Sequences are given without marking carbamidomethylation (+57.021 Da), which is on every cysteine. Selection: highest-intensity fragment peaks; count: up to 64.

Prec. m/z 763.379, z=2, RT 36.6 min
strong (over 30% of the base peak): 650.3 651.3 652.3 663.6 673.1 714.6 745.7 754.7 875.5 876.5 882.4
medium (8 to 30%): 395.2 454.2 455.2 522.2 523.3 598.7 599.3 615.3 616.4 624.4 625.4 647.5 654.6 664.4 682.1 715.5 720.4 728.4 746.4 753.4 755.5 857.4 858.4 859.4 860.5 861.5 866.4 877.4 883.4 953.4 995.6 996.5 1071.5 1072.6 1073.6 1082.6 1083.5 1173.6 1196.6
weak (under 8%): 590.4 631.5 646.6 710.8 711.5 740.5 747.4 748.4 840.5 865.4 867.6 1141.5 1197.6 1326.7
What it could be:
#1 SLENSLEETKGRY | confident
Mods: none; Elemental formula: C64H104N18O25; Theoretical neutral mass: 1524.7420 Da; Intensity explained: 29%; Cleavages seen: 10 of 12; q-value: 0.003; Observed mass: 1524.743 Da; Cleavage: one end was not made by the enzyme; Order not fixed by the main ion series: S1-L2, G11-R12
Matched peaks:
- 395.2: y3
- 523.3: y4
- 616.4: a6
- 624.4: y5
- 625.4: y5 isotope
- 663.6: y11++
- 673.1: b12++
- 710.8: y12-H2O++
- 753.4: y6
- 754.7: precursor-H2O++
- 865.4: y7-NH3
- 882.4: y7
- 883.4: y7 isotope
- 995.6: y8
- 996.5: y8 isotope
- 1082.6: y9
- 1083.5: y9 isotope
- 1196.6: y10
- 1197.6: y10 isotope
- 1326.7: b12-H2O

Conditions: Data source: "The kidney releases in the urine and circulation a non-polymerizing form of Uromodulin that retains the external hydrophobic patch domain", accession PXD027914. Derived from Homo sapiens. Sample conditions: method: Orbitrap Fusion Lumos, chymotrypsin digest, CID. The sample was digested using chymotrypsin. Tandem mass spectra were obtained by CID. Fragment tolerance: 0.5 m/z.